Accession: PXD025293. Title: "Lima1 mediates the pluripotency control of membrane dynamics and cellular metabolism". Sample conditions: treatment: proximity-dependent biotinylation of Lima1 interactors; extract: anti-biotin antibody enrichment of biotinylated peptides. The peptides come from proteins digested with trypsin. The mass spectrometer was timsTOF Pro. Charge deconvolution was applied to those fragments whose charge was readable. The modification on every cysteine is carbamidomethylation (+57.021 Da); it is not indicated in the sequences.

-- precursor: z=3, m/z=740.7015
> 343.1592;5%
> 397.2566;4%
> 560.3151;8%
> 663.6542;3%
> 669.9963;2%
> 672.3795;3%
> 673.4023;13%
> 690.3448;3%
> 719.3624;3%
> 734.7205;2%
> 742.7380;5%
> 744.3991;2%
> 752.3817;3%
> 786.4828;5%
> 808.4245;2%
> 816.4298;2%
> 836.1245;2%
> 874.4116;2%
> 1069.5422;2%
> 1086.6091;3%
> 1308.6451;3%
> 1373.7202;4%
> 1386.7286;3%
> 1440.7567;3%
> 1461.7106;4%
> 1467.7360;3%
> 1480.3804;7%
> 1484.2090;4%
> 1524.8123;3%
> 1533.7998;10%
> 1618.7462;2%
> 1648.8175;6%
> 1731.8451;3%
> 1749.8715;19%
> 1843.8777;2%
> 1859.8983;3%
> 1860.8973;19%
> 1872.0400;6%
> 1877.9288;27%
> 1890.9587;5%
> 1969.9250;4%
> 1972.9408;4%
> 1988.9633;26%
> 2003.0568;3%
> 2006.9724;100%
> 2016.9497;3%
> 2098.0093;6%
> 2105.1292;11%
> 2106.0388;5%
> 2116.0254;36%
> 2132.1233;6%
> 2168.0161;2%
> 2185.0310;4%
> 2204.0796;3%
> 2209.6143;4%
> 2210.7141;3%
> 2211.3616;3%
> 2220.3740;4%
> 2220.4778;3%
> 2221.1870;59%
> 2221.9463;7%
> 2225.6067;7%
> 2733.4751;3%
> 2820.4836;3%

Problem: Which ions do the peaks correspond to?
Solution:
y3 +HLK	397.2566
y4 +Y	560.3151
y5 +I	673.4023
y6 +L	786.4828
y8 +NW	1086.6091
y10 +HY	1386.7286
y11 +F	1533.7998
y12 +D	1648.8175
y13 +T	1749.8715
y14 +Q	1877.9288
y15 +E	2006.9724
y16 +V	2106.0388
b3 +NVE	343.1592
y13-H2O	1731.8451
y14-H2O	1859.8983
y14-NH3	1860.8973
y15-H2O	1988.9633

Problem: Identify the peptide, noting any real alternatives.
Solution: NVEQTDFHYNWLIYHLK
Certainty: very high, 99%

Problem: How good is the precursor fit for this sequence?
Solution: Error +1.2 ppm vs. calculated m/z 740.7006.

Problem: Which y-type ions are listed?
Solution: y3, y4, y5, y6, y8, y10, y11, y12, y13, y14, y15 and y16.

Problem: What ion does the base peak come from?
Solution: Identity of m/z 2006.9724: y15 - the last 15 residues (EQTDFHYNWLIYHLK), charge 1+.